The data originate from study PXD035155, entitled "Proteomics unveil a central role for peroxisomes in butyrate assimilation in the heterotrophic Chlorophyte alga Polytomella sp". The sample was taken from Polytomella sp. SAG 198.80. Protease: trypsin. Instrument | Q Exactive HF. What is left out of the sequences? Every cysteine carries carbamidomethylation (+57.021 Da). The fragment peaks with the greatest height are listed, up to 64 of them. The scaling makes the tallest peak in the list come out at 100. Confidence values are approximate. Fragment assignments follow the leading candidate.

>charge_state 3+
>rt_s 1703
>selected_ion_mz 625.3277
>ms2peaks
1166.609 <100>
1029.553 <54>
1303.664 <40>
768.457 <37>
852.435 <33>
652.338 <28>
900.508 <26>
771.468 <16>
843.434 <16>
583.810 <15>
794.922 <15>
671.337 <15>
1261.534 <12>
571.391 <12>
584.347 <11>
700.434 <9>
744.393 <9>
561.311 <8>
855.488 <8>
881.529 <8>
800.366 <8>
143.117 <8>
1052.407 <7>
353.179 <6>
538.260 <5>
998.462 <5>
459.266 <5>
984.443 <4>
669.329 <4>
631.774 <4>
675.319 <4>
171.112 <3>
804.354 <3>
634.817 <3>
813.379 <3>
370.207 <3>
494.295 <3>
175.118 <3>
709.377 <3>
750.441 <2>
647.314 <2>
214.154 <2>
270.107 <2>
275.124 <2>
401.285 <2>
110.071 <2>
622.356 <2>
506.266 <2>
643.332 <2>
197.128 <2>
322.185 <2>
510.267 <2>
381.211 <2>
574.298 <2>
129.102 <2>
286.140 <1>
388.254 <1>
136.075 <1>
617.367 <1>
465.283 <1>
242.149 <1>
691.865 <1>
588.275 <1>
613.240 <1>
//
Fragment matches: y1 +R = 175.12, y3 +LL = 401.29, y5 +GL = 571.39, y6 +E = 700.43, y7 +A = 771.47, y8 +E = 900.51, y9 +E = 1029.55, y10 +H = 1166.61, y10++ = 583.81, y11 +H = 1303.66, y11++ = 652.34, y13++ +AI = 744.39, y14++ +T = 794.92, y15++ +D = 852.44, b2 +GL = 171.11, b3 +D = 286.14, y11-H2O++ = 643.33, y15-H2O++ = 843.43, a2 = 143.12, HH internal = 275.12, AIH internal = 322.19, imm H = 110.07
Putative IDs:
1. GLDTAIHHEEAEGLLLR (99%)
Error: -4.3 ppm; Matched intensity: 67%; Bonds covered: 12 of 16